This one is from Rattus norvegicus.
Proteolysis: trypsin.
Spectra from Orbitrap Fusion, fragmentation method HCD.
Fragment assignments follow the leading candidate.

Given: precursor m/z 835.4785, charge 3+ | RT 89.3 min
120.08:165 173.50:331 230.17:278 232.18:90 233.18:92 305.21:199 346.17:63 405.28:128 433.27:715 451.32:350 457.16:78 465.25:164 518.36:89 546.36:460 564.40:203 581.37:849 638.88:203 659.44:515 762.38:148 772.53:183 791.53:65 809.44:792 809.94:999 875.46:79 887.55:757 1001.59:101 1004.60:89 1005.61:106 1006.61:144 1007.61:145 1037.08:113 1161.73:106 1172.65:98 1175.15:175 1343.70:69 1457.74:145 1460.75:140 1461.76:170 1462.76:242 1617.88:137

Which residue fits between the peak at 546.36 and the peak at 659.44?
Taking the difference yields 113.08, in agreement with leucine or isoleucine (L/I), residue mass 113.08.

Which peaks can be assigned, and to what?
whole tag (305.21), a1 (405.28), b1 (433.27), y1 (451.32), int DPED (457.16), a2 (518.36), b2 (546.36), y2 (564.40), y7²⁺ (581.37), y8²⁺ (638.88), b3 (659.44), b4 (772.53), y4 (791.53), y11²⁺ (809.44), y11²⁺+i (809.94), b5 (887.55), y7 (1161.73), b9 (1343.70), y11 (1617.88)

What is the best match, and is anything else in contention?
(+304.21)-QLLIDPEDDVRDNILK(+304.21)
Match confidence: confident

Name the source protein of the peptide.
Cadherin-2 (Cdh2, Q9Z1Y3), residues 757 to 772; it is shared, with other genes numbering 1.

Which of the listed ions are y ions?
y1, y2, y4, y7, y8 and y11.

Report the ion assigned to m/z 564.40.
m/z 564.40, ion y2, the last 2 residues (LK), charge 1+.

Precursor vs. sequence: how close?
Computed m/z 835.4787, giving -0.3 ppm error.